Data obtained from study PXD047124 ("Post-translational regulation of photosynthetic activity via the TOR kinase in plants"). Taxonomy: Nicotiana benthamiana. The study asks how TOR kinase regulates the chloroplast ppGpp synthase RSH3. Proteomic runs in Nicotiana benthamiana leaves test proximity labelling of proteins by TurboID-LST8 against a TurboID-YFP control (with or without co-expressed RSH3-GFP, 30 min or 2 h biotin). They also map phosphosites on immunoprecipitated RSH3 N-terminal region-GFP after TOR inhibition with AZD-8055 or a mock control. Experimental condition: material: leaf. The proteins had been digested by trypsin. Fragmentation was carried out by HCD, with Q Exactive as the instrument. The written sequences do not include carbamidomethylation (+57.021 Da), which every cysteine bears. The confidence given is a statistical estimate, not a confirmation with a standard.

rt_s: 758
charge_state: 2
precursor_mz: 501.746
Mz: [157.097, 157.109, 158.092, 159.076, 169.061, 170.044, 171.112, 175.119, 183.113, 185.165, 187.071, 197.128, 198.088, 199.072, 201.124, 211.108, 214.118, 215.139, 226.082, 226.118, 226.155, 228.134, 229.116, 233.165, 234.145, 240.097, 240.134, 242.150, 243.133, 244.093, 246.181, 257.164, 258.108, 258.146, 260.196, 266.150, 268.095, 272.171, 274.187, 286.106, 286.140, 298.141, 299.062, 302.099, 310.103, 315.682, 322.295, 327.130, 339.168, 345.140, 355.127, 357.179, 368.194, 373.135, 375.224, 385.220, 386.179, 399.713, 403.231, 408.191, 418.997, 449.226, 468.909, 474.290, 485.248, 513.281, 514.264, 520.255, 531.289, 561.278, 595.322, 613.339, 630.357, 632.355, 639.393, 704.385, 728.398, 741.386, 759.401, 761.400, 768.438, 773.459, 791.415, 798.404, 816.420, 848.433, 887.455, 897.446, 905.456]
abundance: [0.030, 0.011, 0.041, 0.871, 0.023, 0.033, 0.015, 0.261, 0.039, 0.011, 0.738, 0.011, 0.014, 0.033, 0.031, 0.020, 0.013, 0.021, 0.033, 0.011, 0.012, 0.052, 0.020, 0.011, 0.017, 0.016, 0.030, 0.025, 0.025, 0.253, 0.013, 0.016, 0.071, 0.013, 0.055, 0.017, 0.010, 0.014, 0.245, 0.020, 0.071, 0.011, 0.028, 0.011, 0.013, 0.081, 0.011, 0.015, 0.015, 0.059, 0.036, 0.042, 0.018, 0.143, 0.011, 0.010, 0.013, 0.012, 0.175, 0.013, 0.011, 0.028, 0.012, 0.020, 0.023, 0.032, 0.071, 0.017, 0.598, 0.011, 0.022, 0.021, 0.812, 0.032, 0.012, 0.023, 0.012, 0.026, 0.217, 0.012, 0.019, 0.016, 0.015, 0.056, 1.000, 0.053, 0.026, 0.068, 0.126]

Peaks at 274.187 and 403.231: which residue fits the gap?
The gap is 129.044, which matches glutamate (E), residue mass 129.043.

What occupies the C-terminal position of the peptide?
R, that is, arginine.

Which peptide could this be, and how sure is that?
#1 DAGEVQEVR (99%)

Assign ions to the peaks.
157.109: y1-18
158.092: y1-17
159.076: a2
169.061: b2-18
175.119: y1
187.071: b2
226.082: b3-18
228.134: internal VQ
240.097: internal QE-18
244.093: b3
257.164: y2-17
258.108: internal QE
266.150: y4(2+)
274.187: y2
286.140: internal GEV
315.682: y5(2+)
339.168: internal EVQ-18
345.140: a4
355.127: b4-18
357.179: internal EVQ
373.135: b4
385.220: y3-18
399.713: y7-18(2+)
403.231: y3
513.281: y4-18
514.264: y4-17
531.289: y4
630.357: y5
741.386: y6-18
759.401: y6
798.404: y7-18
816.420: y7
887.455: y8

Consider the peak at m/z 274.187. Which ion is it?
The annotation at m/z 274.187 is y2, which stands for the last 2 residues (VR), charge 1+.

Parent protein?
Nucleolin 1 isoform X1 (LOC104227888, A0A1U7WV45, Nicotiana sylvestris), residues 386 to 394; the same sequence is also encoded elsewhere (other genes: 3).

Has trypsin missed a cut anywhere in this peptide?
None were missed.

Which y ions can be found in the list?
y1, y2, y3, y4, y5, y6, y7 and y8.